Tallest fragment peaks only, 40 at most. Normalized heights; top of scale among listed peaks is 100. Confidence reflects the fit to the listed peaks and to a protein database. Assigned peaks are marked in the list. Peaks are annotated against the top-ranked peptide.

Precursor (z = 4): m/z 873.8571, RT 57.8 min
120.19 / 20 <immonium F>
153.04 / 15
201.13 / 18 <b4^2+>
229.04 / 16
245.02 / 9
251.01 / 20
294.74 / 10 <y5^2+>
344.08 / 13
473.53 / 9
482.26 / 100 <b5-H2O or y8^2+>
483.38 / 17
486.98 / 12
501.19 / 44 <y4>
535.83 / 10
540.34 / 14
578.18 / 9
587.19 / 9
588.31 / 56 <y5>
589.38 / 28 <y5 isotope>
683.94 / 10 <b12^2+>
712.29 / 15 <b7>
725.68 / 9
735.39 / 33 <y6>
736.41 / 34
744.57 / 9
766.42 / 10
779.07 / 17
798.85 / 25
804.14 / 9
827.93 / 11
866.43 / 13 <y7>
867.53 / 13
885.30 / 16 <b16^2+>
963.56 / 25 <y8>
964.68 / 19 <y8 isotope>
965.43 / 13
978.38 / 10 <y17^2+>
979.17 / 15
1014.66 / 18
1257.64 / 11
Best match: VGDEVIVHC(cam)NQDDGDDEEC(cam)NGGDPMFSPTQR
P(correct): 90%
Next best: -
Modifications: carbamidomethylation on C9 and carbamidomethylation on C19
Molecular formula: C139H210N42O58S3
Monoisotopic mass: 3491.3936 Da
Precursor mass error: +1.6 ppm
Observed mass: 3491.399 Da

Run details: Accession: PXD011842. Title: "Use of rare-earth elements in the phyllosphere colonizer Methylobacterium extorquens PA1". This one is from Methylorubrum extorquens PA1. Experimental condition: strain: PA1; material: bacterial cells. Cleaved with trypsin. Tandem mass spectra were obtained on Orbitrap Fusion by means of HCD fragmentation. MS2 resolution: low (0.5 m/z tolerance).